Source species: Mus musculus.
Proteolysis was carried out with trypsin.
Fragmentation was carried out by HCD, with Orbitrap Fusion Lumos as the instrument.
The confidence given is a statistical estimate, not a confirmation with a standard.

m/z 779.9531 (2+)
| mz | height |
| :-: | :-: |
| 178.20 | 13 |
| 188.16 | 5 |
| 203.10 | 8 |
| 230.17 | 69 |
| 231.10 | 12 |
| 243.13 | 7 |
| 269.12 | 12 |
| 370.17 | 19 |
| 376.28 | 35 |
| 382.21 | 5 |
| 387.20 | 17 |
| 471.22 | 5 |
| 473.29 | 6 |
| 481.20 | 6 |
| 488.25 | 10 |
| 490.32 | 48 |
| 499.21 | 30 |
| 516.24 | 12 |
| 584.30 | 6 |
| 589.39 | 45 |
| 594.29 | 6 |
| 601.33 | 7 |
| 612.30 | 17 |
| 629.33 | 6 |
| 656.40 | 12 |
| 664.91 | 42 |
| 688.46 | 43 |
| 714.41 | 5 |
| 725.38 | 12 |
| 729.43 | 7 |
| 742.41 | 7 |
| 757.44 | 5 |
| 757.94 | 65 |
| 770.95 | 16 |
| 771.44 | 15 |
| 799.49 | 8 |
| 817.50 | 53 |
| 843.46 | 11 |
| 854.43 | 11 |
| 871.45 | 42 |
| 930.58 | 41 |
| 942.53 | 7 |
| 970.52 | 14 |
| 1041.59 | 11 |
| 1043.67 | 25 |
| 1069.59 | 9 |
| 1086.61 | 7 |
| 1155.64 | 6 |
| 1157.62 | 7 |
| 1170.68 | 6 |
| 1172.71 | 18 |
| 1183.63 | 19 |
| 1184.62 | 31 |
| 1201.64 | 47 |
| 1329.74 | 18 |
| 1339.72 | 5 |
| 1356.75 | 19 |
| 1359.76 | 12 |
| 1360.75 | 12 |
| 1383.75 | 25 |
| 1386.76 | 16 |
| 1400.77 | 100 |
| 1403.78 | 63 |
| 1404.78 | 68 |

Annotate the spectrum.
376.28: y1 +K(tmt)
490.32: y2 +N
589.39: y3 +V
688.46: y4 +V
817.50: y5 +E
930.58: y6 +L
1043.67: y7 +L
1172.71: y8 +E
664.91: y9 2+ +R
729.43: y10 2+ +E
231.10: b2 +TE
387.20: b3 +R
516.24: b4 +E
629.33: b5 +L
742.41: b6 +L
871.45: b7 +E
970.52: b8 +V
1069.59: b9 +V
1183.63: b10 +N
473.29: y2-NH3
799.49: y5-H2O
656.40: y9-NH3 2+
370.17: b3-NH3
499.21: b4-NH3
612.30: b5-NH3
725.38: b6-NH3
854.43: b7-NH3
203.10: a2
488.25: a4
601.33: a5
714.41: a6
843.46: a7
942.53: a8
1041.59: a9
1155.64: a10
770.95: prec-H2O 2+
771.44: prec-NH3 2+
243.13: int. EL
230.17: cleaved tag

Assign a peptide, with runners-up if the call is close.
TERELLEVVNK(tmt), very strong, 99%

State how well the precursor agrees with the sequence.
Calculated m/z: 779.9537; error: -0.8 ppm.

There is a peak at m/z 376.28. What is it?
What appears at m/z 376.28 is y1, namely the last residue (K), charge 1+.

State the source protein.
S-adenosylmethionine synthase isoform type-1 (Mat1a, Q91X83), residues 342 to 352.